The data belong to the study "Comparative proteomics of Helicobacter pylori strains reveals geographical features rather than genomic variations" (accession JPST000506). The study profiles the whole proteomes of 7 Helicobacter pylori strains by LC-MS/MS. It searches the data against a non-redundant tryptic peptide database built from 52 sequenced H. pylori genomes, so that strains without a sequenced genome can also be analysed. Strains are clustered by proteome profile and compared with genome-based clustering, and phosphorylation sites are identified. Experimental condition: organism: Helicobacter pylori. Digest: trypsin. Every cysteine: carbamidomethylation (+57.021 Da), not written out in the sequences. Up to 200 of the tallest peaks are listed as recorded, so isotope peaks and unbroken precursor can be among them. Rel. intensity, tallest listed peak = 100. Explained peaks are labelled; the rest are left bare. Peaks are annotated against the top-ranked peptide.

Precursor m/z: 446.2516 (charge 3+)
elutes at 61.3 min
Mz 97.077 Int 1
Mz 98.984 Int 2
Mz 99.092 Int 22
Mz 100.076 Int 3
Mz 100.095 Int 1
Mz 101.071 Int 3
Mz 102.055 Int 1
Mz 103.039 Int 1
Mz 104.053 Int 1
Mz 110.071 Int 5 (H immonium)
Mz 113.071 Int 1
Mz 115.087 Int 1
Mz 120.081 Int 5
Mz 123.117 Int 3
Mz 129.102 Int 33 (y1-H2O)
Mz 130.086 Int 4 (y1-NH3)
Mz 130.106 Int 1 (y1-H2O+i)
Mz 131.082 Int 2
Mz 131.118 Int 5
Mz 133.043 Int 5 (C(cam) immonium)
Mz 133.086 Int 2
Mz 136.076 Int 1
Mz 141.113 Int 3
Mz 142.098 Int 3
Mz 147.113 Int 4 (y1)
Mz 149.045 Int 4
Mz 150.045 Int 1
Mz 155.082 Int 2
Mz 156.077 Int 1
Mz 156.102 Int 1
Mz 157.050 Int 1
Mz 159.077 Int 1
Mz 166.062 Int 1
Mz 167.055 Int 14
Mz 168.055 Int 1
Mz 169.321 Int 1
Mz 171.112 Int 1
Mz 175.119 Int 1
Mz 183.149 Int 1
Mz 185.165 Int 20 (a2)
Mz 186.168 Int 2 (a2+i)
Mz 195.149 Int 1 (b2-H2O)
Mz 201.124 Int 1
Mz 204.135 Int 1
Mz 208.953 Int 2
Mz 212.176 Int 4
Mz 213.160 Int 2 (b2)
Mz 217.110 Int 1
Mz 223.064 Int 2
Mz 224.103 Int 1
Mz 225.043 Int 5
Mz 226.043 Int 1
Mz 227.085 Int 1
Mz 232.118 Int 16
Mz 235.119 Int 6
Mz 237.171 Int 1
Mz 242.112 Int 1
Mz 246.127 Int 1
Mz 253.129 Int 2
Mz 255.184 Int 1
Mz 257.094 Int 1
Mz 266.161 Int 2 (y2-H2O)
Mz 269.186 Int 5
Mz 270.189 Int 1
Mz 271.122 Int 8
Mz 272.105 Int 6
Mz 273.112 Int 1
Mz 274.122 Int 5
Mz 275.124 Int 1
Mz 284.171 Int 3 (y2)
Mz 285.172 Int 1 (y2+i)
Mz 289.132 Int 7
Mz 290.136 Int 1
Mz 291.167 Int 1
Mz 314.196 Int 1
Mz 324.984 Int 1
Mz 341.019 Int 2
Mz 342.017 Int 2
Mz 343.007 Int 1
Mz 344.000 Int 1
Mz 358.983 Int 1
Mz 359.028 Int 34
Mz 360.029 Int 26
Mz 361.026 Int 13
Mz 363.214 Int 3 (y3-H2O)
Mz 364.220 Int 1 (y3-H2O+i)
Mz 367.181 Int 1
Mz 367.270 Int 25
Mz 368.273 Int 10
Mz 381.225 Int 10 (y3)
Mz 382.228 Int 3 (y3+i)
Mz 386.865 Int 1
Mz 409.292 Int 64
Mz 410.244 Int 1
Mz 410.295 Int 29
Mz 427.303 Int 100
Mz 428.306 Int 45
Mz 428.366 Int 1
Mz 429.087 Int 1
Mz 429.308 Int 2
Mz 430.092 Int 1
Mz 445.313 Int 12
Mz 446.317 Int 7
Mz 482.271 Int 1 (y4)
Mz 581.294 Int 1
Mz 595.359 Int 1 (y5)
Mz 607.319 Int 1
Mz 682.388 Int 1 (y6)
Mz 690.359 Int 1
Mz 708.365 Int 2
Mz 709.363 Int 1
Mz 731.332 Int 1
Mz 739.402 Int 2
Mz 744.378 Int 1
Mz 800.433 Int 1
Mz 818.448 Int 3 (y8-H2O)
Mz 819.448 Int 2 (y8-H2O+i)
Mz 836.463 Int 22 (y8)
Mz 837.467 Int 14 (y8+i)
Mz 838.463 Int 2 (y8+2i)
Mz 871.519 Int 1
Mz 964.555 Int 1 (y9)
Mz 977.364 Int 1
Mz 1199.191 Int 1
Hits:
1. VLCKPGSITPHK [0.99]
Chemical formula: C59H101N17O16S
Error: -0.2 ppm
Matched intensity: 21%
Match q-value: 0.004
Source protein: Elongation factor Tu (tuf, P56003)
Residues: 297-308
Taxon: Helicobacter pylori
Measured neutral mass: 1335.733 Da
Specificity: one end was not made by the enzyme